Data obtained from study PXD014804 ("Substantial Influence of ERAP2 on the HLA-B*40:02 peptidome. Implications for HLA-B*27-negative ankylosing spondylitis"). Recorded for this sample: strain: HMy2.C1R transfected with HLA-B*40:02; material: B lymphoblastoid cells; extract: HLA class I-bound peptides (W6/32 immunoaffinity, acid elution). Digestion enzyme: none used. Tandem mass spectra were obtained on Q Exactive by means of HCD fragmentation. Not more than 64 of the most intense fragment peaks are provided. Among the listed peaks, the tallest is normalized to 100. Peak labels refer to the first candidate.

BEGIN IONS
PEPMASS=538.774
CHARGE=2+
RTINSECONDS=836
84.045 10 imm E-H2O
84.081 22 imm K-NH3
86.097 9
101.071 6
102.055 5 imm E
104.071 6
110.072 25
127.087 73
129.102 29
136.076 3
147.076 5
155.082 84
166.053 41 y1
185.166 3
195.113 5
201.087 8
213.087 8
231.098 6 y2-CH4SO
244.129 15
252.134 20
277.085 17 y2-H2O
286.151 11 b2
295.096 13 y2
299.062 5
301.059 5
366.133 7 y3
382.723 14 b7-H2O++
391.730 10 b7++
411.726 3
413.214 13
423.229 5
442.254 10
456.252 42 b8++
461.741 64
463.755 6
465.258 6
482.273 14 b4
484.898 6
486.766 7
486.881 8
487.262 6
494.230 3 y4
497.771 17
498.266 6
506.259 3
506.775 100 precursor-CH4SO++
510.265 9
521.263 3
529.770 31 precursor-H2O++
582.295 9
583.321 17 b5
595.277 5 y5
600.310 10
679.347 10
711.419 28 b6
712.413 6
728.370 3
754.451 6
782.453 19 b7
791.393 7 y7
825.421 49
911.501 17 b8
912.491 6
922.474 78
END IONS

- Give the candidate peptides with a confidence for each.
  REPVTKAEM[+15.9949] [firm]

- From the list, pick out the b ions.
  b2, b4, b5, b6, b7 and b8.

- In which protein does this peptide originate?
  Melanoma-associated antigen 1 (MAGEA1, P43355), residues 120 to 128 (shared; other genes: 3).

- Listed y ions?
  y1, y2, y3, y4, y5 and y7.